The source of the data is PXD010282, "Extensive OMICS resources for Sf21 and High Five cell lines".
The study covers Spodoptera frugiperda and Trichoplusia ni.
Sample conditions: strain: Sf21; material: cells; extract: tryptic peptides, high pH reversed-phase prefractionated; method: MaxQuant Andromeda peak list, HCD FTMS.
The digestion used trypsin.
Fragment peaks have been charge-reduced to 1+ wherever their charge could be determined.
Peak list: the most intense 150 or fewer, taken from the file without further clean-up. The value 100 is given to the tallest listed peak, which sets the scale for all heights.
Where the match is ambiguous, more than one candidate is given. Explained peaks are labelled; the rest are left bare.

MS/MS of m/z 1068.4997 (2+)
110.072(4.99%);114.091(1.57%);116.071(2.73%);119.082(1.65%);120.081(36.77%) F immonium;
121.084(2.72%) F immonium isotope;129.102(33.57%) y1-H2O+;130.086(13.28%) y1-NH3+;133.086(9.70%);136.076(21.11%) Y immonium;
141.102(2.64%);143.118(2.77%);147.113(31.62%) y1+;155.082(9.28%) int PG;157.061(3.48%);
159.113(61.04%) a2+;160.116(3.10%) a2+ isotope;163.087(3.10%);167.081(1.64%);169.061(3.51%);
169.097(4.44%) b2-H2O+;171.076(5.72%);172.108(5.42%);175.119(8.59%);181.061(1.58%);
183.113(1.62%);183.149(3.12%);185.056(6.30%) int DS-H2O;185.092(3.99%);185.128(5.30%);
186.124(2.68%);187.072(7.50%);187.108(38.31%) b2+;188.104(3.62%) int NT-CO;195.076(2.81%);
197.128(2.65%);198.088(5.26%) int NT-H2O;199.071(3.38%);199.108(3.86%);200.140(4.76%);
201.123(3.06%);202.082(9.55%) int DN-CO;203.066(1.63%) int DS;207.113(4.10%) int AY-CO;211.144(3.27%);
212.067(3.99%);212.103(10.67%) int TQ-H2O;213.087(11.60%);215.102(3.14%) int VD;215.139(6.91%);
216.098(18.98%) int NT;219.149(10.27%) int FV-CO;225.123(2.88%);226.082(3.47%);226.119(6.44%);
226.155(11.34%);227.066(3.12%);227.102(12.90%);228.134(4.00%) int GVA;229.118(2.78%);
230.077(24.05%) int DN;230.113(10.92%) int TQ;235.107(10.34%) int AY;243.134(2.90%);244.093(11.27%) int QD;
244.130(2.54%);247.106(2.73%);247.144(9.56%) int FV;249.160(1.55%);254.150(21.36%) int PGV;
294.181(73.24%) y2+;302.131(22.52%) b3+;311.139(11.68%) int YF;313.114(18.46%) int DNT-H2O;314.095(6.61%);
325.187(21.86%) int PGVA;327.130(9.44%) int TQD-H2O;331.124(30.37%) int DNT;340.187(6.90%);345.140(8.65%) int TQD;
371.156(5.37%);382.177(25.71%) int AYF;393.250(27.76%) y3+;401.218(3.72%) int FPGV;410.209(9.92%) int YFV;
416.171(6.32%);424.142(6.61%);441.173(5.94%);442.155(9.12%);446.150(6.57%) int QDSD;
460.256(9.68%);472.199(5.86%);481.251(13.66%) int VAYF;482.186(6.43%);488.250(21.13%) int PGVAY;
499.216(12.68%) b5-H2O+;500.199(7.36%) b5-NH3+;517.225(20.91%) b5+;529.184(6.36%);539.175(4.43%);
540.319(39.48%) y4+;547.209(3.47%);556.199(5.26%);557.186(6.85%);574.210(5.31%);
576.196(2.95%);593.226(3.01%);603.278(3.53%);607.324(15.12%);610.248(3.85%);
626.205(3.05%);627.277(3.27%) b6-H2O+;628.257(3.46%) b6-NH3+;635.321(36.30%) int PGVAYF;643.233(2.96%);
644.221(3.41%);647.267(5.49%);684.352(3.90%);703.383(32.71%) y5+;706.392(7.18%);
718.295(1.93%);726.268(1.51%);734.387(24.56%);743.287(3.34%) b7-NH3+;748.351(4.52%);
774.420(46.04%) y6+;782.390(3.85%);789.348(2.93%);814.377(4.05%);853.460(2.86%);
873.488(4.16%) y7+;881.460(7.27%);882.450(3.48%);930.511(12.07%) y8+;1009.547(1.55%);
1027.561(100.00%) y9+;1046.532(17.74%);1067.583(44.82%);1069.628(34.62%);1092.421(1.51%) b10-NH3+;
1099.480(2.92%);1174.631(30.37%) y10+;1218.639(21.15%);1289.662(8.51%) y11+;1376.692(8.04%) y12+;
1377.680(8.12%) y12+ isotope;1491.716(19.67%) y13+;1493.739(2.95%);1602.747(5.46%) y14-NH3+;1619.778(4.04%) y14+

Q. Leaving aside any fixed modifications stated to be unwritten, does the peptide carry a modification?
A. None to report.

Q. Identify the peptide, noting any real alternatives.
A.
1. SVDNTQDSDFPGVAYFVFK	secure, 99%